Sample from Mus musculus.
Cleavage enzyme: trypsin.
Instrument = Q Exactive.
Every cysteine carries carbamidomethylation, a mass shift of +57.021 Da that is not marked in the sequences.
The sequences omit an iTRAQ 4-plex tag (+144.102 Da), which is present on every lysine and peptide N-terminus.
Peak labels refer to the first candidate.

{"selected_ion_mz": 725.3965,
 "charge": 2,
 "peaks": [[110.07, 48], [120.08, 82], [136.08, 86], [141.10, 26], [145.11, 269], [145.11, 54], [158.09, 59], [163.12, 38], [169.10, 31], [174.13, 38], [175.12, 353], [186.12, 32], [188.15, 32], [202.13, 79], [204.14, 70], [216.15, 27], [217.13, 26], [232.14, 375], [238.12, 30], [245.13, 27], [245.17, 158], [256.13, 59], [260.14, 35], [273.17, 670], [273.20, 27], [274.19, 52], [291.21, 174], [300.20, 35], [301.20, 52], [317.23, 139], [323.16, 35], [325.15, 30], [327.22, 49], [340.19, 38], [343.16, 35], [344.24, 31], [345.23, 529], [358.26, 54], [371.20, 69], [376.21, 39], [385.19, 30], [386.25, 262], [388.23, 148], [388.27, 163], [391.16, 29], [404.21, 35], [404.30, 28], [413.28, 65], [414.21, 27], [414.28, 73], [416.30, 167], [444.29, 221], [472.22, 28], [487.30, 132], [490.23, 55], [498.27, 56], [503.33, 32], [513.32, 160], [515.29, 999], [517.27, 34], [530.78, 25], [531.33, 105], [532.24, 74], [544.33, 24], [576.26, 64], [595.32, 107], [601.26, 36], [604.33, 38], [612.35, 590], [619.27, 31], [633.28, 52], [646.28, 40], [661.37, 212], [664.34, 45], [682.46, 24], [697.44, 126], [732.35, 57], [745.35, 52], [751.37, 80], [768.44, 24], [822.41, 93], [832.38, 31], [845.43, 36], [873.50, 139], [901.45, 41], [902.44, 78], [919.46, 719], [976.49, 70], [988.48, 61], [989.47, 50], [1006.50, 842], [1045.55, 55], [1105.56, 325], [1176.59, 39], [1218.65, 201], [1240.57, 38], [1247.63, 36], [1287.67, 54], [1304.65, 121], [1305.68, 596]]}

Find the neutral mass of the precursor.
The calculation (m/z − 1.00728) × 2 returns 1448.778 Da.

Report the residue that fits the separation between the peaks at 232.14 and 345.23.
The spacing of 113.09 matches leucine or isoleucine (L/I), whose residue mass is 113.08.

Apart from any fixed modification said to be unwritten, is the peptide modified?
No modifications to list.

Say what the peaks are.
y9 1006.50, y8 919.46, b2 345.23, b1 232.14, y1 175.12, y10 1105.56, intact tag 145.11, b3 444.29, y11 1218.65, a3 416.30, b4-H2O 513.32, y3 388.23, a2 317.23, b4 531.33, y7 822.41, F immonium 120.08, y6 751.37, y8-NH3 902.44, internal PASFE 532.24, y3-NH3 371.20, y9-H2O 988.48, internal SPA 256.13, y1-NH3 158.09, y2 274.19, y9-NH3 989.47, b2-H2O 327.22, y5 664.34, y8-H2O 901.45, internal PASFEN 646.28, internal ENV 343.16, y4 517.27, a4 503.33, internal PA 169.10, internal SPA-H2O 238.12, internal ENV-H2O 325.15, internal FEN 391.16, internal PA-CO 141.10, b7-H2O 768.44

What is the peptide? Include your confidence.
SLVSPASFENVR, probability 99%

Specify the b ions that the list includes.
b1, b2, b3 and b4.

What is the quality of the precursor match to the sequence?
The calculated m/z is 725.3945, so the error is +2.7 ppm.

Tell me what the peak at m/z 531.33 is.
m/z 531.33 is identified as b4, representing the first 4 residues (SLVS), charge 1+.

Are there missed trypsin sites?
No missed cleavages.